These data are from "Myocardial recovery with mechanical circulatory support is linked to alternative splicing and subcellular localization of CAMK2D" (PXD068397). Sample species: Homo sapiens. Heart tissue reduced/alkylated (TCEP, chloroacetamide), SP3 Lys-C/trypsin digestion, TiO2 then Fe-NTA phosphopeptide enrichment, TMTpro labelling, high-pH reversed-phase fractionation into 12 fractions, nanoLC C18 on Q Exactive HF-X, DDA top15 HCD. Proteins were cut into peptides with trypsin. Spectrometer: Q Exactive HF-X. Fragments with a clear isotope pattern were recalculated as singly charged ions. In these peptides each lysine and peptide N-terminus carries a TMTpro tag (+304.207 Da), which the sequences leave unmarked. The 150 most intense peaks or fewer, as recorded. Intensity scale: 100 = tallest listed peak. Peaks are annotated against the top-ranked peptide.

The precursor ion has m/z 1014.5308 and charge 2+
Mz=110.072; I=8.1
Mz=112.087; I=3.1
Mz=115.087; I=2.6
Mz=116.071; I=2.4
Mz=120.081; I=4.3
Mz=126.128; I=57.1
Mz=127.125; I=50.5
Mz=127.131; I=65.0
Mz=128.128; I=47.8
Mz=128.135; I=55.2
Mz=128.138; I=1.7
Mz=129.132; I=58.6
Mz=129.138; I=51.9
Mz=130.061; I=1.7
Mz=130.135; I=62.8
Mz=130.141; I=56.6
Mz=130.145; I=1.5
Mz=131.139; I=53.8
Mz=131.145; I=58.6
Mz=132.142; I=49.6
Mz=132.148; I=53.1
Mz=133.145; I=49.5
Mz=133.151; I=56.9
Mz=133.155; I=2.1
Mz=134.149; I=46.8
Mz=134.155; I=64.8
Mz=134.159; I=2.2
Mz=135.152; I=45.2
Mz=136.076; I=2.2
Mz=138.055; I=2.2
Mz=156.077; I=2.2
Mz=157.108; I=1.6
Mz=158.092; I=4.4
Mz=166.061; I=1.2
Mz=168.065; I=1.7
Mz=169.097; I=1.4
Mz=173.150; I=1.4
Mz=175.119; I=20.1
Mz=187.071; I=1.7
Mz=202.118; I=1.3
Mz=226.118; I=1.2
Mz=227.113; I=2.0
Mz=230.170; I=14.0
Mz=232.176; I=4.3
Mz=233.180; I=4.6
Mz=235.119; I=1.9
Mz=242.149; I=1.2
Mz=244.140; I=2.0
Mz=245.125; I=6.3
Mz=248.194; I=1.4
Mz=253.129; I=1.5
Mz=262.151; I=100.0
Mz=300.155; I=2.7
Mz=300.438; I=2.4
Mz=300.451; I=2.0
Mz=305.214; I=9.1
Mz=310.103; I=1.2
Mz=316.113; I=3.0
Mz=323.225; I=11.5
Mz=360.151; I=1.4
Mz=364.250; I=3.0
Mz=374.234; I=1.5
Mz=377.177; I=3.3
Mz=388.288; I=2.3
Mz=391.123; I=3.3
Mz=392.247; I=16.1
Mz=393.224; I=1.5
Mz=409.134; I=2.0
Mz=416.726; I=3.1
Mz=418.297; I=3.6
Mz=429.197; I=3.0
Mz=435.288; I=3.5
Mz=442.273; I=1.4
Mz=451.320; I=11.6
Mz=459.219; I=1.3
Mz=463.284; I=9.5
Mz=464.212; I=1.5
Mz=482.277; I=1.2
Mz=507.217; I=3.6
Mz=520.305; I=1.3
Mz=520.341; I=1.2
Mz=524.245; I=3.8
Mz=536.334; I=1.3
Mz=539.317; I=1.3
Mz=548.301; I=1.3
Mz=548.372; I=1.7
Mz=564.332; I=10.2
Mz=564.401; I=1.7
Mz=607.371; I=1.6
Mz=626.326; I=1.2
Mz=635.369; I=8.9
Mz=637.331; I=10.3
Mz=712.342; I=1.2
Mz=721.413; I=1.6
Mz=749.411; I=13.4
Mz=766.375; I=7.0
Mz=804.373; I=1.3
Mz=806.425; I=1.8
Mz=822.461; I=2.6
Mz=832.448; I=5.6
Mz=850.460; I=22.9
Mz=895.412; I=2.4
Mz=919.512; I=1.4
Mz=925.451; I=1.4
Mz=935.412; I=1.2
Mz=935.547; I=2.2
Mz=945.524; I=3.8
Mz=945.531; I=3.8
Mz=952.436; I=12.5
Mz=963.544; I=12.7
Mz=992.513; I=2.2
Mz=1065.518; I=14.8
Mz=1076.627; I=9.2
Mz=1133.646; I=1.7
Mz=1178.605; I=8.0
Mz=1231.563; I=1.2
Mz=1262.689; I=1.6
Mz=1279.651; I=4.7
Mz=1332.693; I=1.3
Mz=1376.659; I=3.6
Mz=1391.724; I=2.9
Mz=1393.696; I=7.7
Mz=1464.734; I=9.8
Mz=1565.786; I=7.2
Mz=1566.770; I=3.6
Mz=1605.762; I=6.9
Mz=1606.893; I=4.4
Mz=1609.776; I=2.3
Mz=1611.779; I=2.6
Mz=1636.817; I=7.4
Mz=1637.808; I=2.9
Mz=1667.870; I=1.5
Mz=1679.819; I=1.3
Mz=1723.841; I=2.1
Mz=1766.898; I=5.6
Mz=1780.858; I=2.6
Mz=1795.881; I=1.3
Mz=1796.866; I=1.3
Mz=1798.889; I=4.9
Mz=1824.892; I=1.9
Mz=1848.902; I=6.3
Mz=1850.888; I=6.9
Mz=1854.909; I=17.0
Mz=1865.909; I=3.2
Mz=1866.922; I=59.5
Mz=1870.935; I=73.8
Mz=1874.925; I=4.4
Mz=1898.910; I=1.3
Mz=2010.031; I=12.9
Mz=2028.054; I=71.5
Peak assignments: y1 +R = 175.12; y2 +S = 262.15; y3 +D = 377.18; y4 +F = 524.25; y5 +I = 637.33; y6 +E = 766.38; y7 +E = 895.41; y8 +G = 952.44; y9 +L = 1065.52; y10 +I = 1178.61; y11 +T = 1279.65; y12 +N = 1393.70; y13 +A = 1464.73; y14 +T = 1565.79; y15 +A = 1636.82; b1 +S = 392.25; b2 +A = 463.28; b3 +T = 564.33; b4 +A = 635.37; b5 +N = 749.41; b6 +T = 850.46; b7 +I = 963.54; b8 +L = 1076.63; b9 +G = 1133.65; b10 +E = 1262.69; b11 +E = 1391.72; b14 +IFD = 1766.90; y1-H2O = 157.11; y1-NH3 = 158.09; y2-H2O = 244.14; y2-NH3 = 245.13; y3-NH3 = 360.15; y4-NH3 = 507.22; y8-NH3 = 935.41; y12-NH3 = 1376.66; b6-H2O = 832.45; b7-H2O = 945.53; a1 = 364.25; a2 = 435.29; a3 = 536.33; a4 = 607.37; a5 = 721.41; a6 = 822.46; a7 = 935.55; precursor = 2028.05; internal GE = 187.07; internal LGE = 300.16; internal GEE = 316.11; internal LGEE = 429.20; imm(R-NH3) = 112.09; imm(F) = 120.08; intact tag = 305.21; tag reporter = 126.13; tag reporter = 127.13; tag reporter = 127.13; tag reporter = 128.13; tag reporter = 128.14; tag reporter = 128.14; tag reporter = 129.13; tag reporter = 129.14; tag reporter = 130.14; tag reporter = 130.14; tag reporter = 130.15; tag reporter = 131.14; tag reporter = 131.15; tag reporter = 132.14; tag reporter = 132.15; tag reporter = 133.15; tag reporter = 133.15; tag reporter = 133.16; tag reporter = 134.15; tag reporter = 134.16; tag reporter = 134.16; tag reporter = 135.15; y15 M+1 = 1637.81
Rank 1: SATANTILGEEIFDSR (99%)
Modified residues: only the fixed ones
Monoisotopic mass: 2027.0496 Da
Explained intensity: 80%
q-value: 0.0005
Protein: GTPase IMAP family member 7 (GIMAP7, Q8NHV1)
Taxon: Homo sapiens
Precursor neutral mass: 2027.047 Da
Stretches of unproven order: none